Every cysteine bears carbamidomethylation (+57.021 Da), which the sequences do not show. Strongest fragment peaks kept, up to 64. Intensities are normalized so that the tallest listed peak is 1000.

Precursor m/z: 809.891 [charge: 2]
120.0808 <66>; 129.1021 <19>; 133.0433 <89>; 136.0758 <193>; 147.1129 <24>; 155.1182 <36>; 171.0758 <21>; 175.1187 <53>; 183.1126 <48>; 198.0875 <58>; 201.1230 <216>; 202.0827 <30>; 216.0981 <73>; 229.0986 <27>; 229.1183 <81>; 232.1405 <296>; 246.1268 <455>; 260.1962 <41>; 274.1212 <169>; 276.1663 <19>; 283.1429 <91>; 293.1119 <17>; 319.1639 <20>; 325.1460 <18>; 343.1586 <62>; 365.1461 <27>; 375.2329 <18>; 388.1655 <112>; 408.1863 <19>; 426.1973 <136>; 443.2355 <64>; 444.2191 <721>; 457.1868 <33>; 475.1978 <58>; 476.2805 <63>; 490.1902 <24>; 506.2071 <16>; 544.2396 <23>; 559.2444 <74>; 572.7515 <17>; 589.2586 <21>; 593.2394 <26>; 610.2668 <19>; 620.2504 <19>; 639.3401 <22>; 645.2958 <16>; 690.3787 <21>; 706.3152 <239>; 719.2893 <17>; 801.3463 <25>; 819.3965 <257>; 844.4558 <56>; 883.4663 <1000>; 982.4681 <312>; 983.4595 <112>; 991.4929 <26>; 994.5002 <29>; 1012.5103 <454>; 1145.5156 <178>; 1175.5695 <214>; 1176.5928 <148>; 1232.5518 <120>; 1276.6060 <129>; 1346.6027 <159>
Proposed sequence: DLNTYEPFYTVTR 99%
Elemental formula: C74H107N17O24
Calculated mass: 1617.7675 Da
From protein: Dynein heavy chain at 16F (Dhc16F, Q9VWZ3)
Organism: Drosophila melanogaster
Fragment matches:
120.0808: imm(F)
136.0758: imm(Y)
175.1187: y1
201.1230: a2
229.1183: b2
276.1663: y2
325.1460: b3-H2O
343.1586: b3
375.2329: y3
426.1973: b4-H2O
476.2805: y4
589.2586: b5-H2O
639.3401: y5
719.2893: b6-NH3
883.4663: y7
994.5002: y8-H2O
1012.5103: y8
1175.5695: y9
1276.6060: y10

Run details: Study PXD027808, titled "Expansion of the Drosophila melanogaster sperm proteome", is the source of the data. Source organism: Drosophila melanogaster. Recorded for this sample: strain: w1118; material: sperm from seminal vesicles; time: 7 days old; medium: cornmeal medium. enzyme=trypsin. Instrument | Q Exactive.